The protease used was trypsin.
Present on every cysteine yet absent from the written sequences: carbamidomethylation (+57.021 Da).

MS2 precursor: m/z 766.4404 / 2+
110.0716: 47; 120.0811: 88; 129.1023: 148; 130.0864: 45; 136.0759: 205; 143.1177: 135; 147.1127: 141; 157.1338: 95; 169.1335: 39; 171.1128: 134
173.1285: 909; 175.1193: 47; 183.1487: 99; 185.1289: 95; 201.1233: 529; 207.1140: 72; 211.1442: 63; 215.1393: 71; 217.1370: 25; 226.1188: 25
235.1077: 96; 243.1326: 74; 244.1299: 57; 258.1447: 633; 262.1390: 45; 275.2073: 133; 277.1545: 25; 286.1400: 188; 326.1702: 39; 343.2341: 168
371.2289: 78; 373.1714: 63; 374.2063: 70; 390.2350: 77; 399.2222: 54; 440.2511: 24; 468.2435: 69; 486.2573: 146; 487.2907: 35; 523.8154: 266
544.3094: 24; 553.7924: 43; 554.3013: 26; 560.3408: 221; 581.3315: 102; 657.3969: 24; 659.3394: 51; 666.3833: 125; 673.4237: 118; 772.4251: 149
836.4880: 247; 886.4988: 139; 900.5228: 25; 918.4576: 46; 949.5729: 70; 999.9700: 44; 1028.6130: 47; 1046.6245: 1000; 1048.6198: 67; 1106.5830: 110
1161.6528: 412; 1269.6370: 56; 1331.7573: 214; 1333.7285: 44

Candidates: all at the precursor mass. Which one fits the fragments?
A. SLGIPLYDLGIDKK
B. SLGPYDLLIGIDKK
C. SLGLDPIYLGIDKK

C

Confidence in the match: near certain, 99%
Peaks accounted for:
129.10: y1-H2O
130.09: y1-NH3
136.08: imm Y
143.12: int. LG-CO
147.11: y1
171.11: int. LG
173.13: a2
183.15: int. PI-CO
201.12: b2
211.14: int. PI
244.13: int. DK
258.14: b3
275.21: y2
277.15: int. IY
286.14: int. GLD
326.17: int. LDP
343.23: a4
371.23: b4
374.21: int. PIY
390.24: y3
399.22: int. LGLD
468.24: b5-H2O
486.26: b5
487.29: int. PIYL
523.82: y9++
544.31: int. PIYLG
560.34: y5
581.33: y10++
657.40: int. PIYLGI
666.38: y12++
673.42: y6
836.49: y7
949.57: y8
1028.61: y9-H2O
1046.62: y9
1161.65: y10
1331.76: y12